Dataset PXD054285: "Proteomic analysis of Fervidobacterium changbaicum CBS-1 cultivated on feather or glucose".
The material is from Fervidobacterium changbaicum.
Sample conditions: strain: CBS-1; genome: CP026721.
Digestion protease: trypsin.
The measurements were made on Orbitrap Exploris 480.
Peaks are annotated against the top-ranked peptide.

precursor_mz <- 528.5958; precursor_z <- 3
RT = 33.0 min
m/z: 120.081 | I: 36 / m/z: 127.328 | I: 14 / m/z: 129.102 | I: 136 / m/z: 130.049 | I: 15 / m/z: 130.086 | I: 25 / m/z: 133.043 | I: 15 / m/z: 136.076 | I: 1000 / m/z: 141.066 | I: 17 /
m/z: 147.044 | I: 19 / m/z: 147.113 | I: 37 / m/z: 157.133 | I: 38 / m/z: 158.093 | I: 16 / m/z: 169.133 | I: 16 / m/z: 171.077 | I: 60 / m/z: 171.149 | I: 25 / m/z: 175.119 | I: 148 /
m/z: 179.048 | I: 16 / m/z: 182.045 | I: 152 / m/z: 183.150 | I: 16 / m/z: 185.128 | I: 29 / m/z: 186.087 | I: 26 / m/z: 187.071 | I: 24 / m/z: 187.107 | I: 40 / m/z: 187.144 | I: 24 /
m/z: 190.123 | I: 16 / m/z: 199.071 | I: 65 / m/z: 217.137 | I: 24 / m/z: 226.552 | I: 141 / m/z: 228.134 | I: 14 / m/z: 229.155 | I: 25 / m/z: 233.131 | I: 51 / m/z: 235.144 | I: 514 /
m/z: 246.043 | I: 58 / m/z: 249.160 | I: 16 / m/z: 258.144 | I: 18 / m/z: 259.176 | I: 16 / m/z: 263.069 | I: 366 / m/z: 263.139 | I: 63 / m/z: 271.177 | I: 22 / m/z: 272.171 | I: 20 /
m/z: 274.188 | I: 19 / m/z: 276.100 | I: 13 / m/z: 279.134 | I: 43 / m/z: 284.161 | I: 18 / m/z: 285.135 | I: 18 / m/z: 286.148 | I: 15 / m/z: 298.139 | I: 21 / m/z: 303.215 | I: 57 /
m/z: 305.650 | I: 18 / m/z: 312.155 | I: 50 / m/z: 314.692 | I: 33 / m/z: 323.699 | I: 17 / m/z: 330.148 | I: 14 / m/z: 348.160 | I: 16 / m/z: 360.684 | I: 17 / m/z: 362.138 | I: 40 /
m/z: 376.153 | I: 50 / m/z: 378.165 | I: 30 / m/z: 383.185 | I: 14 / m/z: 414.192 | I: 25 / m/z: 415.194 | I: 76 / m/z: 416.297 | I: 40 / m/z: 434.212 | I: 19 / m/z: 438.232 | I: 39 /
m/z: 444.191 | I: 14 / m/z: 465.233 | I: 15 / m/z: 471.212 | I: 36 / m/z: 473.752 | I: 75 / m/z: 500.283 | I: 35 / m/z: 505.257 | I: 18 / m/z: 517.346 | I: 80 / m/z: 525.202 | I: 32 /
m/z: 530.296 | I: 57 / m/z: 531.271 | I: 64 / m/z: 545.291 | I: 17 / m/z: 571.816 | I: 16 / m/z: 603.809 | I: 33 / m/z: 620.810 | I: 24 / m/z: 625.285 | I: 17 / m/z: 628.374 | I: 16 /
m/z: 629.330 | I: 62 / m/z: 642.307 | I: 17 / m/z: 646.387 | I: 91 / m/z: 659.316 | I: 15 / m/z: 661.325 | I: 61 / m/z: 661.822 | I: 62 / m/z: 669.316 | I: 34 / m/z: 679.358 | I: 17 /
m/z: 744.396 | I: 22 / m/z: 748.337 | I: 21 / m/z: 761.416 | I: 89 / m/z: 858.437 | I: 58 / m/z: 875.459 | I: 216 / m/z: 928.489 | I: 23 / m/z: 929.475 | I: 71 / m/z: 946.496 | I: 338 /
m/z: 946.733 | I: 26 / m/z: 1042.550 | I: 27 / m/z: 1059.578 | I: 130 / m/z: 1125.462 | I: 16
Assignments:
136.076  immonium Y
157.133  int IA-CO
158.093  y(1)-NH3
175.119  y(1)
185.128  int IA
186.087  int AN
235.144  a(2)
259.176  y(4)^2
263.069  int DM(ox)
263.139  b(2)
303.215  y(2)
314.692  y(5)-H2O^2
323.699  y(5)^2
362.138  int VDM(ox)
376.153  int DM(ox)I
378.165  b(3)
416.297  y(3)
438.232  y(7)^2
465.233  y(8)-NH3^2
473.752  y(8)^2
517.346  y(4)
525.202  b(4)
530.296  y(9)^2
571.816  y(10)-CH4SO^2
603.809  y(10)^2
628.374  y(5)-H2O
629.330  y(11)-CH4SO^2
646.387  y(5)
661.325  y(11)^2
661.822  y(11)^2 13C
744.396  y(6)-NH3
761.416  y(6)
858.437  y(7)-NH3
875.459  y(7)
928.489  y(8)-H2O
929.475  y(8)-NH3
946.496  y(8)
1042.550  y(9)-NH3
1059.578  y(9)
Top candidate: YVDM(ox)IANDETIKR 0.99
PTMs: oxidation on M4
Formula: C67H110N18O24S
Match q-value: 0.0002
Protein match: Lysine--tRNA ligase (lysS, A0AAE6CDX0)
Position in protein: 155-167
Protein's organism: Fervidobacterium changbaicum
Neutral mass: 1582.766 Da
Stretches of unproven order: Y1-V2